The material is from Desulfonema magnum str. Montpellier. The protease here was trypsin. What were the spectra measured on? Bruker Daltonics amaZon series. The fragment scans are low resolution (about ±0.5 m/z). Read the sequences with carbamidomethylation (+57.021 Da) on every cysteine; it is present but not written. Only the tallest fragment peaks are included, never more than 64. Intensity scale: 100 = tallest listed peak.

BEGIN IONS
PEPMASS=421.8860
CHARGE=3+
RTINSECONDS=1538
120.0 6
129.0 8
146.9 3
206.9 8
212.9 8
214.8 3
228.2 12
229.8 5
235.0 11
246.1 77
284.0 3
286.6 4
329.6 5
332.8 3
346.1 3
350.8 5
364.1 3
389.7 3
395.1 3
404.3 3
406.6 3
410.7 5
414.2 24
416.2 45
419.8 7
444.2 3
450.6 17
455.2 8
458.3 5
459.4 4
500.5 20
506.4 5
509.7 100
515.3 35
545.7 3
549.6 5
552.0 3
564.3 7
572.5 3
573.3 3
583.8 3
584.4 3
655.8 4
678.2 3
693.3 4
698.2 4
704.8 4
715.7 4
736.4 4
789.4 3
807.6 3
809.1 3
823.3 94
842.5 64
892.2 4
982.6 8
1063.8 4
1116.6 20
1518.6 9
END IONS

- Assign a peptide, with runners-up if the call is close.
  FSEAEKNPDVK
Match probability: 99%

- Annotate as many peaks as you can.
  b9(2+) (509.7), y2 (246.1), prec-H2O(3+) (416.2), y9(2+) (515.3), y10 (1116.6), b9-H2O(2+) (500.5), y8(2+) (450.6), y2-H2O or y6-H2O(3+) (228.2), b2 (235.0), a2 (206.9), y1-H2O (129.0), b5 (564.3), y9-H2O(2+) (506.4), y4 (458.3), y4(2+) (229.8), y6(2+) (350.8), y5(2+) (286.6), y1 (146.9), b7-NH3 (789.4), b3-H2O (346.1), b3 (364.1)

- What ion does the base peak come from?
  m/z 509.7, ion b9(2+), the first 9 residues (FSEAEKNPD), charge 2+.

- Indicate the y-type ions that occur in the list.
  y1, y2, y4, y5, y6, y8, y9 and y10.

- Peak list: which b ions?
  b2, b3, b5 and b9.